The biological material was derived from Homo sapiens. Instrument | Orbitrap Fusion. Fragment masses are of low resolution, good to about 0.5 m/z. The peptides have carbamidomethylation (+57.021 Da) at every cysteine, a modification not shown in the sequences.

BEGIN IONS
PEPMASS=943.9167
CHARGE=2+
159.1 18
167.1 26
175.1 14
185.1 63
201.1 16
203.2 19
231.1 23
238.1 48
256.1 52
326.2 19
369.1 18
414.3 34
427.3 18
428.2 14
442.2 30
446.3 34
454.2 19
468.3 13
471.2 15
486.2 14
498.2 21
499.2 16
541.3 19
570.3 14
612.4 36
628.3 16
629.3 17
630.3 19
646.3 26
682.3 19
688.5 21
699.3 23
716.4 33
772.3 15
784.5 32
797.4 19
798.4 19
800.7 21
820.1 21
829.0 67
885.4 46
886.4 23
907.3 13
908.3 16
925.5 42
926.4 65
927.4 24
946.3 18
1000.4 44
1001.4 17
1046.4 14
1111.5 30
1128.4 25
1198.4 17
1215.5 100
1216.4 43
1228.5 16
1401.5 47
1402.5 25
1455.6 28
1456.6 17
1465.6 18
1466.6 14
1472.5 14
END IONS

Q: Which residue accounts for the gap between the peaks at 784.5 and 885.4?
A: Peak-to-peak difference 100.9; matches threonine (T), residue mass 101.0.

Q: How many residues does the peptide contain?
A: It has 18 residues.

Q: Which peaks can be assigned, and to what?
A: 326.2 = y3 | 427.3 = y4 | 541.3 = y5 | 612.4 = y6 | 784.5 = y8 | 885.4 = y9 | 1000.4 = y10 | 1128.4 = y11 | 1215.5 = y12 | 1401.5 = y13 | 1472.5 = y14 | 829.0 = y16 2+ | 231.1 = b2 | 486.2 = b5 | 1198.4 = y12-NH3 | 468.3 = b5-H2O | 203.2 = a2 | 159.1 = imm. W | 886.4 = y9 M+1 | 1001.4 = y10 M+1 | 1216.4 = y12 M+1 | 1402.5 = y13 M+1

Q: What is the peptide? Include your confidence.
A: TEPSAWSQDTGDANTNGK[Label:13C(6)15N(2)] - 0.99

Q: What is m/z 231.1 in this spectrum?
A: The ion observed at m/z 231.1 is b2. It represents the first 2 residues (TE), charge 1+.

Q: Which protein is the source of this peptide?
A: Protein LYRIC (MTDH, Q86UE4), residues 317 to 334.